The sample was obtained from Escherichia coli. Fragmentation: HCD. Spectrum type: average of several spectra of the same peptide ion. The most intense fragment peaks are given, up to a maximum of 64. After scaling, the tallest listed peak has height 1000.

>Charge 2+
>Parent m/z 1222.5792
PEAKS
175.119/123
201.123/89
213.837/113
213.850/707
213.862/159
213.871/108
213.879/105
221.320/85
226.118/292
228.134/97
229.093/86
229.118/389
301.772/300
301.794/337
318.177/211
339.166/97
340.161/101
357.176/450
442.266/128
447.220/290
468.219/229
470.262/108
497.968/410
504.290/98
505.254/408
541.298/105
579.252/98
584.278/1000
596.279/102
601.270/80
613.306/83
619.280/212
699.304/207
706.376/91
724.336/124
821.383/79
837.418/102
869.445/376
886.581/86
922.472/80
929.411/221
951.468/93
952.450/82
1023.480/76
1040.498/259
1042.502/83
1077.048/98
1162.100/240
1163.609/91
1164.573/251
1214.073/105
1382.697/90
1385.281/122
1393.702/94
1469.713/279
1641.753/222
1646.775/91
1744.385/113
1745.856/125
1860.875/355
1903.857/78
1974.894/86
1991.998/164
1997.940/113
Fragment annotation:
ion	m/z
y3 +GNK	318.177
y4 +E	447.220
y5 +H	584.278
y6 +D	699.304
y8 +MV	929.411
y9 +I	1042.502
y13	1469.713
y15 +GD	1641.753
y15++	821.383
y17 +FD	1903.857
y18 +A	1974.894
b4	357.176
b5 +I	470.262
b6 +A	541.298
b16	1646.775
b17 +V	1745.856
b18 +D	1860.875
b19 +H	1997.940
b4-H2O	339.166
a5	442.266
parent-NH3++	1214.073
Possible peptides: {"ADLGIAFDGDGDRVIMVDHEGNK": 0.99}
Calculated monoisotopic mass: 2443.1438 Da
Cleavages seen: 12 of 22
Protein match: Phosphoglucosamine mutase (glmM, P31120)
Position in protein: 234-256